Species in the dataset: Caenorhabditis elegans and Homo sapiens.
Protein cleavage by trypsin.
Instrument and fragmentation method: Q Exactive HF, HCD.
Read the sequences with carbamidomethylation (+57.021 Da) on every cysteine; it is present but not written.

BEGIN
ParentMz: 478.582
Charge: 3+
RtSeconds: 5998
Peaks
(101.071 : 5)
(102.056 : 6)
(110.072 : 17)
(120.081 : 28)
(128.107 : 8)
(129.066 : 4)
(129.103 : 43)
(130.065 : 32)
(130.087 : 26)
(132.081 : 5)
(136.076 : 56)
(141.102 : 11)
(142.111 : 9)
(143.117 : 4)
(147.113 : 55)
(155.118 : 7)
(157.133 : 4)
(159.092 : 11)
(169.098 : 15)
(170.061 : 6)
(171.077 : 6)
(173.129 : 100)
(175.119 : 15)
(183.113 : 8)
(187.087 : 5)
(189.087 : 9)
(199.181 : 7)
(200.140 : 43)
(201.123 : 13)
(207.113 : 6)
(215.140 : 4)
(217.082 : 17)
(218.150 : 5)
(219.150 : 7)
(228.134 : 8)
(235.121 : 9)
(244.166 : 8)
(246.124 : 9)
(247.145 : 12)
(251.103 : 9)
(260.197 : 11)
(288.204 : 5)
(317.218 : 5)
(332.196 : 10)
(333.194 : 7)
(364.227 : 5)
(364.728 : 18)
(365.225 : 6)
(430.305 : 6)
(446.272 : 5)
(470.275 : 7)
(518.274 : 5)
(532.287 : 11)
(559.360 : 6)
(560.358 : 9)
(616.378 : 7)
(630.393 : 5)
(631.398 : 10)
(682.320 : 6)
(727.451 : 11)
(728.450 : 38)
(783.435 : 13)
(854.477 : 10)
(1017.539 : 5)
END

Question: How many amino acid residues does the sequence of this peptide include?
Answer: Residues: 13.

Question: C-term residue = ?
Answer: Lysine, written K.

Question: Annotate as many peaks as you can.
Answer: y1 +K = 147.11; y2 +L = 260.20; y3 +G = 317.22; y4 +L = 430.31; y7 +SEH = 783.44; y8 +A = 854.48; y9 +Y = 1017.54; b2 +SI = 201.12; y1-H2O = 129.10; y1-NH3 = 130.09; b2-H2O = 183.11; a2 = 173.13; imm(E) = 102.06; imm(H) = 110.07; imm(Y) = 136.08

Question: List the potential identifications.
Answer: SITDYASEHLGLK 99%

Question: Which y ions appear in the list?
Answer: y1, y2, y3, y4, y7, y8 and y9.